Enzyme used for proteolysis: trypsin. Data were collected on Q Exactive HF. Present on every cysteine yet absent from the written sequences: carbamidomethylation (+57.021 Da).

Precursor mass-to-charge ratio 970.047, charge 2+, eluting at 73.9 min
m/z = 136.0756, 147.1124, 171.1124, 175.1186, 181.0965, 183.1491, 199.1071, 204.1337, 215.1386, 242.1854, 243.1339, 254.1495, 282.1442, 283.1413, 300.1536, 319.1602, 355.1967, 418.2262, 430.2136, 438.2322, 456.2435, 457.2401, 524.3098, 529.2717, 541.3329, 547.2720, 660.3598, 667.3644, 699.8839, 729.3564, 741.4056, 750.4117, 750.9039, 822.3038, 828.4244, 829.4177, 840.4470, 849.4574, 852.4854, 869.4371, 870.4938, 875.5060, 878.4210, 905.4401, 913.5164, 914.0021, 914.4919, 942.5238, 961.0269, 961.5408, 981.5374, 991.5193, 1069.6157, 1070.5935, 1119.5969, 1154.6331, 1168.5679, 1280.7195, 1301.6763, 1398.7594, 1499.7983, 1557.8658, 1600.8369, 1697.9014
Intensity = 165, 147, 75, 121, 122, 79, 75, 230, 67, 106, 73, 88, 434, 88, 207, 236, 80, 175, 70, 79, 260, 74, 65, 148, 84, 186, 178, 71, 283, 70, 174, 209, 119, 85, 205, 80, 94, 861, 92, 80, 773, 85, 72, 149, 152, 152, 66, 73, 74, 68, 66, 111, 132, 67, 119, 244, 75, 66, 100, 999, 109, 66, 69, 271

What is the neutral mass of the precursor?
1938.079 Da, from (m/z − 1.00728) × 2.

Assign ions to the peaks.
- 147.1124: y1
- 204.1337: y2
- 319.1602: y3
- 418.2262: y4
- 547.2720: y5
- 660.3598: y6
- 870.4938: y8
- 1154.6331: y11
- 1398.7594: y13
- 699.8839: y13^2+
- 1499.7983: y14
- 750.4117: y14^2+
- 1600.8369: y15
- 1697.9014: y16
- 849.4574: y16^2+
- 913.5164: y17^2+
- 242.1854: b2
- 541.3329: b5
- 1069.6157: b10
- 529.2717: y5-H2O
- 852.4854: y8-H2O
- 741.4056: y14-H2O^2+
- 840.4470: y16-H2O^2+
- 524.3098: b5-NH3
- 961.0269: p-H2O^2+
- 961.5408: p-NH3^2+
- 171.1124: int(PT-CO)
- 181.0965: int(PT-H2O)
- 199.1071: int(PT)
- 215.1386: int(LE-CO)
- 243.1339: int(LE)
- 282.1442: int(PTT-H2O)
- 300.1536: int(PTT)
- 667.3644: int(PILEVD)

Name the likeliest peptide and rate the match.
- IKPTTPFGQVPILEVDGK: 99%

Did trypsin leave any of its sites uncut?
None.

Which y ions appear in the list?
y1, y2, y3, y4, y5, y6, y8, y11, y13, y14, y15, y16 and y17.

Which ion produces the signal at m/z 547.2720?
At m/z 547.2720: y5, corresponding to the last 5 residues (EVDGK), charge 1+.

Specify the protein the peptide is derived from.
glutathione transferase (A0A7M6UDH8), residues 42 to 59 (shared; other genes: 1).